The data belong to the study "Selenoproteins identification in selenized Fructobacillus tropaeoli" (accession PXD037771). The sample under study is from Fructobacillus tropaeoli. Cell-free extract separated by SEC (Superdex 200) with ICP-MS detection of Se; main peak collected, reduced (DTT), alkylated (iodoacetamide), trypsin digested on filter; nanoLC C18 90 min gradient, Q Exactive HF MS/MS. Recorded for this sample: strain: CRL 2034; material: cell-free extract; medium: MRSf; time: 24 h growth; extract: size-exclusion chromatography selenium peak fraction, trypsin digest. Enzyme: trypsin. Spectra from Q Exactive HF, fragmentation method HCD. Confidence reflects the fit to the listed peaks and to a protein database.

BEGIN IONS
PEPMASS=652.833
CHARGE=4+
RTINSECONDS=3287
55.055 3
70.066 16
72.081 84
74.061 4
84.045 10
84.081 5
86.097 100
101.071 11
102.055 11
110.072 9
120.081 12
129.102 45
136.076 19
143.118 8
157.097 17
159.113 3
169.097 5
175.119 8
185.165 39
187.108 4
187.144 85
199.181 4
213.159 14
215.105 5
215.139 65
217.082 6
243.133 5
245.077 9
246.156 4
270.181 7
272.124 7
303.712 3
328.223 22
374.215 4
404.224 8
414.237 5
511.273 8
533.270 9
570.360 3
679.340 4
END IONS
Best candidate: TILVGVDESEQGYHALSNAIHQAR
Confidence: 90%
PTMs: none
Formula: C112H178N34O38
Calculated mass: 2607.3041 Da
Explained intensity: 87%
Cleavages seen: 6 of 23
Protein match: UspA family (UspA) (FTRO_0041420, A0A3F3HB29)
Organism: Fructobacillus tropaeoli
Measured neutral mass: 2607.303 Da
Labelled peaks: {"175.12": "y1", "246.16": "y2", "374.22": "y3", "511.27": "y4", "215.14": "b2", "328.22": "b3", "74.06": "a1", "187.14": "a2", "129.10": "int(VG-CO)", "157.10": "int(VG)", "185.17": "int(LV-CO)", "187.11": "int(VD-CO)", "213.16": "int(LV)", "215.11": "int(VD)", "217.08": "int(ES)", "245.08": "int(DE)", "270.18": "int(LVG)", "272.12": "int(GVD)", "72.08": "Imm-V", "84.05": "Imm-E-H2O", "86.10": "Imm-L/I", "101.07": "Imm-Q", "102.06": "Imm-E", "110.07": "Imm-H", "136.08": "Imm-Y"}